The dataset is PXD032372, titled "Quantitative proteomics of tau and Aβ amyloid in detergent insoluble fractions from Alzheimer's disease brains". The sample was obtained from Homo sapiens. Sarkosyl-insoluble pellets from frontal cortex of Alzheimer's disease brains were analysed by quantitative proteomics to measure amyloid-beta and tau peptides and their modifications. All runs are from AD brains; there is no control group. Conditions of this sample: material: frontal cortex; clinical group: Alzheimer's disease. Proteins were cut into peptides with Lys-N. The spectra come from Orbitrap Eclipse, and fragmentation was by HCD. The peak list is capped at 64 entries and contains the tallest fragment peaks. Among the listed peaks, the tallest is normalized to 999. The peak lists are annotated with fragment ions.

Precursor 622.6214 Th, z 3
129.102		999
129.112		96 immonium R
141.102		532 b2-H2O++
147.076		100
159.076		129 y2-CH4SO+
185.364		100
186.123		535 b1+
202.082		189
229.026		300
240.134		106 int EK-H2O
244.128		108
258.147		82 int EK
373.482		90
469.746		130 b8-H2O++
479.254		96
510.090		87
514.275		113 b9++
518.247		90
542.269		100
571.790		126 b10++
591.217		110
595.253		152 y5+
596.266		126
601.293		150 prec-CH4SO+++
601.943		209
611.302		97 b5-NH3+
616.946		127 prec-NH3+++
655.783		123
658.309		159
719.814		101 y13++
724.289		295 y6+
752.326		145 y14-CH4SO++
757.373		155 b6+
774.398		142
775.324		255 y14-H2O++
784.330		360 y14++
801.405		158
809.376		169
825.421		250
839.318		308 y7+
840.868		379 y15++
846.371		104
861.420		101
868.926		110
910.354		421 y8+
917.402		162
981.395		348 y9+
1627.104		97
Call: [+57.0215]-KLEEAEKAADESERGM[+15.9949] - about even, 60%; or K[+57.0215]LEEAEKAADESERGM[+15.9949] - less likely, 30%
Neutral mass: 1864.842 Da